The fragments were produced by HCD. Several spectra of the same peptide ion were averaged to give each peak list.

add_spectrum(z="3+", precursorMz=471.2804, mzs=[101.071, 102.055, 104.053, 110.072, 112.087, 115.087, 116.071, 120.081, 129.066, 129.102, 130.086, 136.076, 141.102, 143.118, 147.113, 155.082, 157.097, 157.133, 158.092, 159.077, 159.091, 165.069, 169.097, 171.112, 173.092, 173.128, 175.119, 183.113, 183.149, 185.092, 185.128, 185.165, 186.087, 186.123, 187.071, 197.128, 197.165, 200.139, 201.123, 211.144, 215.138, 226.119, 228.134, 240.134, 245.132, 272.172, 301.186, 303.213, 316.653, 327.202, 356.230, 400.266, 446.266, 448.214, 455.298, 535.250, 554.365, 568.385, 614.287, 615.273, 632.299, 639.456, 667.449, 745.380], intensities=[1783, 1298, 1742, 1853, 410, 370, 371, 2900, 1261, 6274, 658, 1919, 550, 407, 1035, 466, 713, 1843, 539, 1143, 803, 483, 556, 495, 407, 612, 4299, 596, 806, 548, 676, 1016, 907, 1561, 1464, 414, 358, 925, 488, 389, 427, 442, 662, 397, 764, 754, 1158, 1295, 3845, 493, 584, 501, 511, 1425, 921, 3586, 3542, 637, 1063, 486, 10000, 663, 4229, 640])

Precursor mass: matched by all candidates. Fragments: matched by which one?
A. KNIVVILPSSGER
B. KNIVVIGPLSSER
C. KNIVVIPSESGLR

A. Count of matched b and y ions: 10 for A, 6 for B and 6 for C.

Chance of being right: 0.99
Interpreted peaks:
175.119  y(1)
448.214  y(4)
535.250  y(5)
632.299  y(6)
316.653  y(6)++
745.380  y(7)
356.230  b(3)
455.298  b(4)
554.365  b(5)
667.449  b(6)
158.092  y(1)-NH3
614.287  y(6)-H2O
615.273  y(6)-NH3
226.119  b(2)-NH3
639.456  a(6)
157.097  int. PS-CO
159.077  int. GE-CO
183.149  int. LP-CO
185.092  int. PS
187.071  int. GE
200.139  int. NI-CO
211.144  int. LP
228.134  int. NI
327.202  int. NIV
102.055  Imm-E
112.087  Imm-R-NH3